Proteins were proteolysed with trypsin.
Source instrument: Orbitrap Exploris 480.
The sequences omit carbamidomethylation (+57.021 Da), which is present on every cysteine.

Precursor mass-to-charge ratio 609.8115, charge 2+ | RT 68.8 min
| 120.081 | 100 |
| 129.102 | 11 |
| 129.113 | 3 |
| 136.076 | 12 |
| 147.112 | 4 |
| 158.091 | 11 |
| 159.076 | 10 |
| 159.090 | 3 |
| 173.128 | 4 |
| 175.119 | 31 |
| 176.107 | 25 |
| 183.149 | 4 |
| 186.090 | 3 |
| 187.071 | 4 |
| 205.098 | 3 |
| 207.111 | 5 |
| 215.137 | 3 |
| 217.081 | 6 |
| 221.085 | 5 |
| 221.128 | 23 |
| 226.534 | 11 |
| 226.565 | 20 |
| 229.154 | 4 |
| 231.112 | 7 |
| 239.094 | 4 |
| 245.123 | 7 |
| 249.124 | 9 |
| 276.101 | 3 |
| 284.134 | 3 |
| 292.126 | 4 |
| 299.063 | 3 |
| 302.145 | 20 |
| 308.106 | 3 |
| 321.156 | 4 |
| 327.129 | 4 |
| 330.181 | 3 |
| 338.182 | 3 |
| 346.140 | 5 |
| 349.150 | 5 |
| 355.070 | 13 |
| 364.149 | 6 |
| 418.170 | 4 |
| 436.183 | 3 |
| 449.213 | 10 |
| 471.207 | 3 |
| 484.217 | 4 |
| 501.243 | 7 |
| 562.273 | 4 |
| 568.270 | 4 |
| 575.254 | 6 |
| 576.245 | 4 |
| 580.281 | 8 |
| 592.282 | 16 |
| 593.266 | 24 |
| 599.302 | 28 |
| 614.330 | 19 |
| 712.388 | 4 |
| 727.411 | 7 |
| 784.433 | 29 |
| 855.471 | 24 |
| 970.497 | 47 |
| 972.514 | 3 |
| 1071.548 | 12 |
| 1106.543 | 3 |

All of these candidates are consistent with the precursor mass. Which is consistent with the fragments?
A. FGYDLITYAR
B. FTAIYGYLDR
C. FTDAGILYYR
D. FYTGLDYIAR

Choice C (FTDAGILYYR).

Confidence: 0.99
Identified fragments: y1 = 175.119, y2 = 338.182, y3 = 501.243, y4 = 614.330, y5 = 727.411, y6 = 784.433, y7 = 855.471, y8 = 970.497, y9 = 1071.548, b2 = 249.124, b3 = 364.149, y1-NH3 = 158.091, y2-NH3 = 321.156, y3-NH3 = 484.217, b2-H2O = 231.112, b3-H2O = 346.140, a2 = 221.128, int DA-CO = 159.076, int DA = 187.071, int TD = 217.081, immonium F = 120.081, immonium R = 129.113, immonium Y = 136.076